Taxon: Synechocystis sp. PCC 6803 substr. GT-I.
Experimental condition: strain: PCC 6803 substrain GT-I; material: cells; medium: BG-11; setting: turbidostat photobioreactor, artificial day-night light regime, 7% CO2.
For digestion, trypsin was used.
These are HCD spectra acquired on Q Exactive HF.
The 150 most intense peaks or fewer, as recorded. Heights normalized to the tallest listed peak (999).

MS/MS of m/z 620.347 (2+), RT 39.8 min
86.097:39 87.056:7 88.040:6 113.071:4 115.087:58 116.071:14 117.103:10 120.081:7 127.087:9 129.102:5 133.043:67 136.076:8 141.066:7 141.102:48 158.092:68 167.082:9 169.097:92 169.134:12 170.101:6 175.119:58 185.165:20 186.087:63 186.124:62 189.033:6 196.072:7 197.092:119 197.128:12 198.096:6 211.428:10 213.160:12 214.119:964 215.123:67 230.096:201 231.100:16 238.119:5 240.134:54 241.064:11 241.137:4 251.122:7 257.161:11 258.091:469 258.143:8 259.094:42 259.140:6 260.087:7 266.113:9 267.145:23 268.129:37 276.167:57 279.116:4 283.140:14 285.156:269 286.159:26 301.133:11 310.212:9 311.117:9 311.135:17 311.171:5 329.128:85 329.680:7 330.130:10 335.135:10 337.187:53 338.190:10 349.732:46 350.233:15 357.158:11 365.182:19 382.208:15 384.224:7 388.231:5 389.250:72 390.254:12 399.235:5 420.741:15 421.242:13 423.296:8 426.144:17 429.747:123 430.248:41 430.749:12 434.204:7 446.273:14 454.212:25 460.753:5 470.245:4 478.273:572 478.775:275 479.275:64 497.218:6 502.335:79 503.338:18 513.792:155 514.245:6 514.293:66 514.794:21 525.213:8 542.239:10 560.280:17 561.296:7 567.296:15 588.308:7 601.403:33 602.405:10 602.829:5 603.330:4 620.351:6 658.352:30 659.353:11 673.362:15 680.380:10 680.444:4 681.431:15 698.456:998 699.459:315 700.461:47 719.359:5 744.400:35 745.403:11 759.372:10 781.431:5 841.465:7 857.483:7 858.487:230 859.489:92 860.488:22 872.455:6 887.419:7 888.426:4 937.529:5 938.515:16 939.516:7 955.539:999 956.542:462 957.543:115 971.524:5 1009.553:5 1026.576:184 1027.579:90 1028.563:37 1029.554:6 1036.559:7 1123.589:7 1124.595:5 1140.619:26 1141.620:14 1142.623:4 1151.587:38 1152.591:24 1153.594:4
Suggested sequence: VNAPC[+57.0215]PVLLTR
Match probability: 99%
Mods: carbamidomethylation on C5
Elemental formula: C54H94N16O15S
Calculated monoisotopic mass: 1238.6805 Da
Explained intensity: 92%
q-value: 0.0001
What each peak is:
955.539 y8
698.456 y6
214.119 b2
478.273 y8²⁺
258.091 PC[+57.0215] internal
956.542 y8 13C
699.459 y6 13C
478.775 y8²⁺ 13C
285.156 b3
858.487 y7
230.096 PC[+57.0215]-CO internal
1026.576 y9
513.792 y9²⁺
429.747 y7²⁺
197.092 b2-NH3
957.543 y8 13C2
169.097 AP internal
859.489 y7 13C
1027.579 y9 13C
329.128 APC[+57.0215] internal
502.335 y4
389.250 y3
158.092 y1-NH3
215.123 b2 13C
133.043 immonium C(cam)
514.293 y9²⁺ 13C
479.275 y8²⁺ 13C2
186.087 NA internal
186.124 a2
175.119 y1
276.167 y2
141.102 AP-CO internal
700.461 y6 13C2
349.732 y6²⁺
259.094 PC[+57.0215] internal 13C
430.248 y7²⁺ 13C
86.097 immonium L/I
268.129 b3-NH3
601.403 y5
286.159 b3 13C
1140.619 y10
454.212 PC[+57.0215]PV internal
267.145 b3-H2O
860.488 y7 13C2
514.794 y9²⁺ 13C2
185.165 VL-CO internal
365.182 b4-NH3
503.338 y4 13C
231.100 PC[+57.0215]-CO internal 13C
938.515 y8-NH3
567.296 PC[+57.0215]PVL internal
681.431 y6-NH3
420.741 y7-H2O²⁺
350.233 y6²⁺ 13C
382.208 b4
1141.620 y10 13C
283.140 NAP internal
421.242 y7-H2O²⁺ 13C
390.254 y3 13C
197.128 PV internal
430.749 y7²⁺ 13C2
213.160 VL internal
169.134 PV-CO internal
257.161 a3
357.158 C[+57.0215]PV internal
680.380 PC[+57.0215]PVLL internal
330.130 APC[+57.0215] internal 13C
542.239 b5
602.405 y5 13C
310.212 PVL internal
525.213 b5-NH3
423.296 PVLL internal
87.056 immonium N
939.516 y8-NH3 13C
841.465 y7-NH3
1123.589 y10-NH3
198.096 b2-NH3 13C
514.245 a5
259.140 y2-NH3
620.351 prec²⁺
170.101 AP internal 13C
1124.595 y10-NH3 13C
1009.553 y9-NH3
937.529 y8-H2O
680.444 y6-H2O
1142.623 y10 13C2
470.245 C[+57.0215]PVL internal